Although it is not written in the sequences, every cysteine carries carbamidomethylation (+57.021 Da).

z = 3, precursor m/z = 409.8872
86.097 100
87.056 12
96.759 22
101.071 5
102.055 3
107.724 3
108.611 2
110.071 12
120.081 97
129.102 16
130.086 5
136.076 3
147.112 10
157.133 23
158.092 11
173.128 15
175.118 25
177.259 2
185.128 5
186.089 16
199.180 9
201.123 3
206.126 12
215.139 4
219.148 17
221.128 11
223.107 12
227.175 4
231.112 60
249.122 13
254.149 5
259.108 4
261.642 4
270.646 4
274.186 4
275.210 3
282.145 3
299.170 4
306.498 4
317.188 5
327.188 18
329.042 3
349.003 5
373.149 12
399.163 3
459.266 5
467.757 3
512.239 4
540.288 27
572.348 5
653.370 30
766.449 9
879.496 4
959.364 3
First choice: EFNAIIEHVR
Match probability: 99%
Mods: none; Formula: C55H86N16O16; Calculated mass: 1226.6408 Da; Intensity explained: 64%; Bond coverage: 6 of 9; Source protein: Staphylococcal nuclease domain-containing protein 1 (TRIADDRAFT_49990, B3RRQ5); Location: 176-185; Neutral mass: 1226.640 Da; Order taken from the database: E1-A4
Matched peaks:
86.097 100 immonium L/I
87.056 12 immonium N
96.759 22 none
101.071 5 none
102.055 3 a1
107.724 3 none
108.611 2 none
110.071 12 immonium H
120.081 97 immonium F
129.102 16 none
130.086 5 none
136.076 3 none
147.112 10 none
157.133 23 int. AI-CO
158.092 11 y1-NH3
173.128 15 none
175.118 25 y1
177.259 2 none
185.128 5 int. AI
186.089 16 none
199.180 9 int. II-CO
201.123 3 none
206.126 12 y3^2
215.139 4 none
219.148 17 none
221.128 11 none
223.107 12 none
227.175 4 int. II
231.112 60 none
249.122 13 a2
254.149 5 none
259.108 4 b2-H2O
261.642 4 y4-H2O^2
270.646 4 y4^2
274.186 4 y2
275.210 3 none
282.145 3 none
299.170 4 int. NAI
306.498 4 none
317.188 5 none
327.188 18 y5^2
329.042 3 none
349.003 5 none
373.149 12 b3-H2O
399.163 3 none
459.266 5 none
467.757 3 y8-NH3^2
512.239 4 none
540.288 27 y4
572.348 5 none
653.370 30 y5
766.449 9 y6
879.496 4 none
959.364 3 none

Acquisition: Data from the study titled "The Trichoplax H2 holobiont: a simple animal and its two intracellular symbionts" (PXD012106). The material is from Trichoplax sp. H2. The protein sample was treated with trypsin for digestion. Run on Q Exactive, fragmented with HCD.